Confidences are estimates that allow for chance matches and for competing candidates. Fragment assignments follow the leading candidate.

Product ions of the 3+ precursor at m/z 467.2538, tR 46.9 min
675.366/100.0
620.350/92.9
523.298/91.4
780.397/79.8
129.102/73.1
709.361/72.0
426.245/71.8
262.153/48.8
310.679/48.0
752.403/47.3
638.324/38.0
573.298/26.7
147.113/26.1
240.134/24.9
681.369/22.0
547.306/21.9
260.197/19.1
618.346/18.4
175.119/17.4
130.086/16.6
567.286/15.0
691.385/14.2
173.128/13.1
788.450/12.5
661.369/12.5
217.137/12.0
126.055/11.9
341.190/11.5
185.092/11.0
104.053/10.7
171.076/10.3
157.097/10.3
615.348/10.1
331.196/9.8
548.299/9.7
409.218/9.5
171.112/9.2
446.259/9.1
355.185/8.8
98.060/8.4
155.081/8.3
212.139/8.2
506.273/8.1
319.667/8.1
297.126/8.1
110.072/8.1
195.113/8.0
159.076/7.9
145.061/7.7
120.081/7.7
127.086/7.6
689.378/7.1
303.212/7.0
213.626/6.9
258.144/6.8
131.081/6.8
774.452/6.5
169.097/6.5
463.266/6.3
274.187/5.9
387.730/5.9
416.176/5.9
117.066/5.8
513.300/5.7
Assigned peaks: y1 +R = 175.12; y4 +PGP = 426.25; y4^2 = 213.63; y5 +P = 523.30; y5^2 = 262.15; y6 +P = 620.35; y6^2 = 310.68; y7 +A = 691.39; b2 +SP = 185.09; b3 +R = 341.19; b5 +PE = 567.29; b6 +A = 638.32; b6^2 = 319.67; b7 +A = 709.36; b7^2 = 355.19; b8 +A = 780.40; y4-NH3 = 409.22; y5-NH3 = 506.27; a2 = 157.10; a7 = 681.37; a8 = 752.40; int(PG-CO) = 127.09; int(PG) = 155.08; int(AP) = 169.10; int(PP) = 195.11; int(AAP) = 240.13
Best candidate: SPRPEAAAPPPGPR (confidence 99%)
Modifications: none
Formula: C61H98N20O18
Theoretical neutral mass: 1398.7368 Da
Precursor error: +2.0 ppm
Explained intensity: 59%
Bond coverage: 9 of 13
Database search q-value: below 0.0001
From protein: G protein-regulated inducer of neurite outgrowth 1 (GPRIN1, H9FPJ5)
Location: 777-790

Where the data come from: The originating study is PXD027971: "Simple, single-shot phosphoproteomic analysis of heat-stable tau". The study covers Macaca mulatta and Rattus norvegicus. Recorded for this sample: material: dorsolateral prefrontal cortex; time: 19.5 years of age; age group: aged, low tau phosphorylation; extract: heat-stable fraction, total lysate (unenriched). For digestion, trypsin was used. Source instrument: Q Exactive.